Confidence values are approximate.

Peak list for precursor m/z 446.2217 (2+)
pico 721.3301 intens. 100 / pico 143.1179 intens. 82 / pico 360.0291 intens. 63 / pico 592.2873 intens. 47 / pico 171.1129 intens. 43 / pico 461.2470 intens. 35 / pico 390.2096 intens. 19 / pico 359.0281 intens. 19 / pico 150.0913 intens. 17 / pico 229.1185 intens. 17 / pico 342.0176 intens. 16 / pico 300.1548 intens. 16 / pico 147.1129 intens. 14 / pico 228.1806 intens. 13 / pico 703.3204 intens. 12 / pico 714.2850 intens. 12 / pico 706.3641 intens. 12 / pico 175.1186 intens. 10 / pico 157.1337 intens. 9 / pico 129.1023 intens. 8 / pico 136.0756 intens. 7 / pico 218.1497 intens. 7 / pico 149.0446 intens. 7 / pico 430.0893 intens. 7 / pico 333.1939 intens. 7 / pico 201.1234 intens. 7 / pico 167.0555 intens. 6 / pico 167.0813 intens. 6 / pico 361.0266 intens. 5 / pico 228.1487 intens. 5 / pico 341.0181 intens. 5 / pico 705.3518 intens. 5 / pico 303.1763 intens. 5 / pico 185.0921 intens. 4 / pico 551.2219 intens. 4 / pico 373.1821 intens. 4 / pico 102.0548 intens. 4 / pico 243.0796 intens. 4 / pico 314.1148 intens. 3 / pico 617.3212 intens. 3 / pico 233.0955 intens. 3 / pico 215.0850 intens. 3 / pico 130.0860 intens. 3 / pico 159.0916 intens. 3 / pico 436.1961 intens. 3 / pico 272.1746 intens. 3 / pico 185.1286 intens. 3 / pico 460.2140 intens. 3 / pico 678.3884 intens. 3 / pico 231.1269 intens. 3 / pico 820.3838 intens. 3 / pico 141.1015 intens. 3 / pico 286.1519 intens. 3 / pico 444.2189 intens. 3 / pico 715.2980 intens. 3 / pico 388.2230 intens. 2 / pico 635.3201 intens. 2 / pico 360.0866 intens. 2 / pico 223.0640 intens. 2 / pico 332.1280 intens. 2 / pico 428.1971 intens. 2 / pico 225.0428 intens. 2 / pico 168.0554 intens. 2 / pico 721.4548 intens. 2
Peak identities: 175.12 (y1), 303.18 (y2), 390.21 (y3), 461.25 (y4), 231.13 (y4^2+), 592.29 (y5), 721.33 (y6), 171.11 (b2), 300.15 (b3), 286.15 (y2-NH3), 373.18 (y3-NH3), 444.22 (y4-NH3), 703.32 (y6-H2O), 143.12 (a2), 201.12 (int(VE-CO)), 229.12 (int(VE)), 314.11 (int(EMA-H2O)), 332.13 (int(EMA)), 102.05 (immonium E)
Best match: AVEMASQR
Posterior probability: 0.99
Calculated monoisotopic mass: 890.4280 Da | Intensity explained: 57% | Bond coverage: 6 of 7 | Neutral mass: 890.429 Da | Residues whose order the peaks leave open: A1-V2

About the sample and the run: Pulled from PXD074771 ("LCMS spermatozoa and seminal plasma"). The sample derives from Equus caballus. Enzyme: trypsin. MS/MS on Q Exactive HF, fragmentation by HCD.